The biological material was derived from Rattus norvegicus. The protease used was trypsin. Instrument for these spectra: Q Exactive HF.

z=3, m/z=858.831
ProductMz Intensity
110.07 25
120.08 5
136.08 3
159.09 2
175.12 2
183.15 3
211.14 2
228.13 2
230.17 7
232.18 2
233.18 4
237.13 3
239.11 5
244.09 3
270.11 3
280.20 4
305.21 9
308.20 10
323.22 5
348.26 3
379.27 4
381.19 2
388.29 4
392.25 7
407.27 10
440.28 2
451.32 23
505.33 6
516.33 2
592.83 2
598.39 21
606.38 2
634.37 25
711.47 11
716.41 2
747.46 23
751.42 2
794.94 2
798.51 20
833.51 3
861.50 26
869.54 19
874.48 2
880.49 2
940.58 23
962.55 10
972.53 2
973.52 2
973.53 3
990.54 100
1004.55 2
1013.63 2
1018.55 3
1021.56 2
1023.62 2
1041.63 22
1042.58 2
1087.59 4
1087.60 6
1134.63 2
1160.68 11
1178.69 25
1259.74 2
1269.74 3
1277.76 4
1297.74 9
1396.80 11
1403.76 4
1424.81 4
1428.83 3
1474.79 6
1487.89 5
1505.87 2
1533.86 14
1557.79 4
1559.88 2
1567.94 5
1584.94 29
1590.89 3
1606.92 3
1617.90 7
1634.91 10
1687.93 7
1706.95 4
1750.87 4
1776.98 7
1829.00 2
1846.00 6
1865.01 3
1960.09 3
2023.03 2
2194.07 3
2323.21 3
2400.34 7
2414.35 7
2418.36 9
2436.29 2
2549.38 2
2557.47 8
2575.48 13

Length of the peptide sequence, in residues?
18 residues long.

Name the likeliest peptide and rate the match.
[+304.2071]-SIELNEPPLVHTAASLFK[+304.2071]
ID confidence: firm

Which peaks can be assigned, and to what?
imm. H at 110.07; imm. F at 120.08; PL-28 internal at 183.15; PL internal at 211.14; LN internal at 228.13; VH internal at 237.13; HT internal at 239.11; NE internal at 244.09; cleaved tag at 305.21; PPL internal at 308.20; HTAA internal at 381.19; b1 at 392.25; PPLV internal at 407.27; y1 at 451.32; b2 at 505.33; y2 at 598.39; a3 at 606.38; b3 at 634.37; y3 at 711.47; b4 at 747.46; y4 at 798.51; a5 at 833.51; b5 at 861.50; y5 at 869.54; b14-17^2 at 880.49; y6 at 940.58; y15-17^2 at 962.55; b6-18 at 972.53; b6-17 at 973.52; b6-18 isotope at 973.53; b6 at 990.54; y7-18 at 1023.62; y7 at 1041.63; b7 at 1087.60; y8-18 at 1160.68; y8 at 1178.69; y9-18 at 1259.74; a9 at 1269.74; y9 at 1277.76; b9 at 1297.74; b10 at 1396.80; y11 at 1487.89; a11 at 1505.87; b11 at 1533.86; y12 at 1584.94; a12 at 1606.92; b12 at 1634.91; b13-18 at 1687.93; b14 at 1776.98; b15-18 at 1846.00